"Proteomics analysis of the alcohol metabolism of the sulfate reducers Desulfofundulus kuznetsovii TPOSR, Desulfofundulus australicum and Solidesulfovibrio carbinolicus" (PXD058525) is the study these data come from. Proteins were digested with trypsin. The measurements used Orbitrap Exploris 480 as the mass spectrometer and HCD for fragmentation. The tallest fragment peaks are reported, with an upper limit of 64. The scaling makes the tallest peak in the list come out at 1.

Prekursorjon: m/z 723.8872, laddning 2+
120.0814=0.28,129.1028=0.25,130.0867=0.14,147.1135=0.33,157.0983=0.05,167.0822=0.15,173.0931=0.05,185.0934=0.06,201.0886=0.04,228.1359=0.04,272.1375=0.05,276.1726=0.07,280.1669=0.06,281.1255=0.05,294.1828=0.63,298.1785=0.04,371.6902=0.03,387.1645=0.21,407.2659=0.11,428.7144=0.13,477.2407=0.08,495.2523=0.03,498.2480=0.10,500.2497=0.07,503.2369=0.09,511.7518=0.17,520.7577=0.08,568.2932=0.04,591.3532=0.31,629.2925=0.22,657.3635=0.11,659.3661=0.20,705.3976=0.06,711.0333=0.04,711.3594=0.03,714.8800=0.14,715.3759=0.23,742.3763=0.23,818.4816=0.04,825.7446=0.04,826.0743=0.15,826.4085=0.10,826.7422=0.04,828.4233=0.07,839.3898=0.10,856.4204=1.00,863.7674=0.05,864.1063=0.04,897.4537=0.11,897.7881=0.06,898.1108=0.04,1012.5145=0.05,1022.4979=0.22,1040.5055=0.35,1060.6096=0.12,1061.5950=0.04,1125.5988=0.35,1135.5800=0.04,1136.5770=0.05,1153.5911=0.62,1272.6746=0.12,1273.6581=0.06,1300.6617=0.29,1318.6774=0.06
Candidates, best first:
* RDDIELNPSLFK - 99%
Modified residues: none
Formula: C64H103N17O21
Calculated monoisotopic mass: 1445.7514 Da
Cleavages seen: 10 of 11
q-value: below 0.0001
Protein: DNA-directed RNA polymerase subunit alpha (rpoA, A0A4P6HMG9)
Position in protein: 254-265
Measured neutral mass: 1445.760 Da
Order not fixed by the main ion series: R1-D2
What each peak is:
120.0814=0.28 Imm-F,129.1028=0.25 y1-H2O,130.0867=0.14 y1-NH3,147.1135=0.33 y1,157.0983=0.05 internal-PS-CO,167.0822=0.15 internal-PS-H2O,173.0931=0.05 unknown,185.0934=0.06 internal-PS,201.0886=0.04 unknown,228.1359=0.04 internal-LN,272.1375=0.05 b2,276.1726=0.07 y2-H2O,280.1669=0.06 internal-PSL-H2O,281.1255=0.05 unknown,294.1828=0.63 y2,298.1785=0.04 internal-PSL,371.6902=0.03 b6^2,387.1645=0.21 b3,407.2659=0.11 y3,428.7144=0.13 b7^2,477.2407=0.08 b8^2,495.2523=0.03 unknown,498.2480=0.10 unknown,500.2497=0.07 b4,503.2369=0.09 unknown,511.7518=0.17 b9-H2O^2,520.7577=0.08 b9^2,568.2932=0.04 b10-H2O^2,591.3532=0.31 y5,629.2925=0.22 b5,657.3635=0.11 unknown,659.3661=0.20 unknown,705.3976=0.06 y6,711.0333=0.04 unknown,711.3594=0.03 unknown,714.8800=0.14 parent-H2O^2,715.3759=0.23 parent-NH3^2,742.3763=0.23 b6,818.4816=0.04 y7,825.7446=0.04 unknown,826.0743=0.15 unknown,826.4085=0.10 unknown,826.7422=0.04 unknown,828.4233=0.07 a7,839.3898=0.10 b7-NH3,856.4204=1.00 b7,863.7674=0.05 unknown,864.1063=0.04 unknown,897.4537=0.11 unknown,897.7881=0.06 unknown,898.1108=0.04 unknown,1012.5145=0.05 a9,1022.4979=0.22 b9-H2O,1040.5055=0.35 b9,1060.6096=0.12 y9,1061.5950=0.04 unknown,1125.5988=0.35 a10,1135.5800=0.04 b10-H2O,1136.5770=0.05 b10-H2O isotope,1153.5911=0.62 b10,1272.6746=0.12 unknown,1273.6581=0.06 unknown,1300.6617=0.29 b11,1318.6774=0.06 unknown